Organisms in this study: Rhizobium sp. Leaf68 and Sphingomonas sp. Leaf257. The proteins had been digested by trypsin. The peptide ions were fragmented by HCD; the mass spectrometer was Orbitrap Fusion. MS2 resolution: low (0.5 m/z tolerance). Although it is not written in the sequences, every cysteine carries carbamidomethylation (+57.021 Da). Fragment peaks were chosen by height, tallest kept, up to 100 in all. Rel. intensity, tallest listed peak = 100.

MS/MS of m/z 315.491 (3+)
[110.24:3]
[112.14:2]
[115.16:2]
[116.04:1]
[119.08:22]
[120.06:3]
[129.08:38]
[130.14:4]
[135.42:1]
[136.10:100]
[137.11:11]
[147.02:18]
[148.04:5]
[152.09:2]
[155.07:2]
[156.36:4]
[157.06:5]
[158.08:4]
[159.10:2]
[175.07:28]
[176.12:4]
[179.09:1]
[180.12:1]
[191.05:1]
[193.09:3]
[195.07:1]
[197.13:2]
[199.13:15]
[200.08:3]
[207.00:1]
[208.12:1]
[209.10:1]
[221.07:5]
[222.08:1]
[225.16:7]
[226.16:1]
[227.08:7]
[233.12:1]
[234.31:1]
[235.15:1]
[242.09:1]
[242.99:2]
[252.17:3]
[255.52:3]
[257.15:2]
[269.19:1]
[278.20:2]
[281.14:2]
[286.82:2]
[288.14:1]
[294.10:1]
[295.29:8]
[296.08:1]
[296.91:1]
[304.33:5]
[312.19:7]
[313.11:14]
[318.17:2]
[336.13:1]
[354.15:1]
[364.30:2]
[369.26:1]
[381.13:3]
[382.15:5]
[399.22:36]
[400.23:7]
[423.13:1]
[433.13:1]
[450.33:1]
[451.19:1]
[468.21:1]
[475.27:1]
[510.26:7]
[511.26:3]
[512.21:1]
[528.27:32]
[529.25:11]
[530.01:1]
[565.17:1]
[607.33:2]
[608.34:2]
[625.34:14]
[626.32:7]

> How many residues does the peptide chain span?
8 residues long.

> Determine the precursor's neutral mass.
M = (m/z − 1.00728) × 3 = 943.451 Da.

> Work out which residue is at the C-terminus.
Arginine, written R.

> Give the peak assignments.
136.10 imm(Y) | 175.07 y1+ | 193.09 a2+ | 221.07 b2+ | 312.19 y2+ | 313.11 y5++ | 399.22 y3+ | 400.23 y3+ iso1 | 510.26 y4-H2O+ | 528.27 y4+ | 529.25 y4+ iso1 | 625.34 y5+ | 626.32 y5+ iso1

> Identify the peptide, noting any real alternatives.
YGVPESHR
Confidence in the match: 99%
Other candidates: n/a

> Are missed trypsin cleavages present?
None present.

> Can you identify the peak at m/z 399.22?
At m/z 399.22 the ion is y3+, which denotes the last 3 residues (SHR), charge 1+.

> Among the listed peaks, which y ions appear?
y1, y2, y3, y4 and y5.

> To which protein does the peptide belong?
Gfo/Idh/MocA family oxidoreductase (N4G62_03175, A0ABU5LMS4, Sphingomonas sanguinis), residues 78 to 85.